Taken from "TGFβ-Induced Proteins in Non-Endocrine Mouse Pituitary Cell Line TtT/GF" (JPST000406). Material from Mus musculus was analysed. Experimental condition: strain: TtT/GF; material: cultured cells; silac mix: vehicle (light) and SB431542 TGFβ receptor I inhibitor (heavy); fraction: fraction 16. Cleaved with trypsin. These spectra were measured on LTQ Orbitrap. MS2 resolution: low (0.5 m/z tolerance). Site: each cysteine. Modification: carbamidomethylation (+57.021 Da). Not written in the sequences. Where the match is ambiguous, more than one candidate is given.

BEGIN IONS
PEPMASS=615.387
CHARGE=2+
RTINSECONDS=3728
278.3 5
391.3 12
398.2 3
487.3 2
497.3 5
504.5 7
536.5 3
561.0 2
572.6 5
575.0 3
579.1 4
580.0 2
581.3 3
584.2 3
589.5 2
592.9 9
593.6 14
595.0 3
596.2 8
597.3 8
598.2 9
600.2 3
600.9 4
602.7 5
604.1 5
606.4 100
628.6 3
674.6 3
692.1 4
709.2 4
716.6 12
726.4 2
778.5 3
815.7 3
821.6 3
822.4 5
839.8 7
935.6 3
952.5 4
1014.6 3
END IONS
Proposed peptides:
* QSAGAVVIILPR[Label:13C(6)] (prob. 99%)
Modified residues: a heavy SILAC label on R12 | Chemical formula: C49[13C]6H98N16O15 | Intensity explained: 57% | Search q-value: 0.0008 | Precursor neutral mass: 1228.759 Da | Residues the ladder does not order: Q1-A5, V7-I8, P11-R12
Explained peaks: y2+ 278.3, y3+ 391.3, b5-NH3+ 398.2, y4-NH3+ 487.3, b6-NH3+ 497.3, y4+ 504.5, precursor-H2O++ 606.4, y6+ 716.6, b8+ 726.4, y7+ 815.7, b9-H2O+ 821.6, b10-NH3+ 935.6, b10+ 952.5